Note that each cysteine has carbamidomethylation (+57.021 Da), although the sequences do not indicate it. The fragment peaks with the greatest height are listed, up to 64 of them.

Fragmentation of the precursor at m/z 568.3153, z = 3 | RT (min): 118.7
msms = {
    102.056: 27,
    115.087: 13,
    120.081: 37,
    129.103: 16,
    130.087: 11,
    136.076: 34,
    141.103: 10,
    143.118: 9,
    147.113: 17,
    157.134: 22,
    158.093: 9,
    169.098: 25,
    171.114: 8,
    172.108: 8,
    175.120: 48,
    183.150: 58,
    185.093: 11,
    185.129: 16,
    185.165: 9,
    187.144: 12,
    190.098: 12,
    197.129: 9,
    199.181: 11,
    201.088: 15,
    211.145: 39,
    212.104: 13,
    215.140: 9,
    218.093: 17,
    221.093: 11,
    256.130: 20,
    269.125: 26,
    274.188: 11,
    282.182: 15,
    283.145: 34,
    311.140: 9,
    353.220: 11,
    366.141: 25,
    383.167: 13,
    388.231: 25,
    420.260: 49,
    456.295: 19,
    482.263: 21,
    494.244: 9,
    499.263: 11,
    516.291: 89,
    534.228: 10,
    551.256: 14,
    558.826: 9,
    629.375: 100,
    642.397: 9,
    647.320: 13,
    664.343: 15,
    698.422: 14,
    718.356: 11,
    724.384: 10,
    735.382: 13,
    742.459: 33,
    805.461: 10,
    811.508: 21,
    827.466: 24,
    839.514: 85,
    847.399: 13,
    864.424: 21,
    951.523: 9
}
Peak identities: 175.120 is y1 +R, 274.188 is y2 +V, 388.231 is y3 +N, 516.291 is y4 +Q, 629.375 is y5 +I, 742.459 is y6 +L, 839.514 is y7 +P, 420.260 is y7²⁺, 212.104 is b3 +GGP, 269.125 is b4 +G, 383.167 is b5 +N, 551.256 is b7 +PA, 664.343 is b8 +L, 735.382 is b9 +A, 864.424 is b10 +E, 158.093 is y1-NH3, 499.263 is y4-NH3, 951.523 is y8-NH3, 366.141 is b5-NH3, 534.228 is b7-NH3, 647.320 is b8-NH3, 718.356 is b9-NH3, 847.399 is b10-NH3, 141.103 is PA-CO internal, 157.134 is AL-CO internal, 169.098 is PA internal, 183.150 is PL-CO internal, 185.129 is AL internal, 201.088 is AE internal, 211.145 is PL internal, 282.182 is PAL internal, 353.220 is PALA internal, 482.263 is PALAE internal, 102.056 is E immonium
Leading candidate: GGPGNPALAEPLIQNVR [secure, 99%]
Mods: none | Calculated monoisotopic mass: 1701.9162 Da | Mass error: +4.6 ppm | Share of listed intensity explained: 67% | Protein: Carbamoyl-phosphate synthase [ammonia], mitochondrial (CPS1, P31327) | Location: 263-279 | Order taken from the database: G1-P3, P6-A7

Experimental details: Sampled organism(s): Homo sapiens. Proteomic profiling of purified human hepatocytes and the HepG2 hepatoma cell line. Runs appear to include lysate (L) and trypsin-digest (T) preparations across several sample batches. The technique used to fragment the peptides was HCD.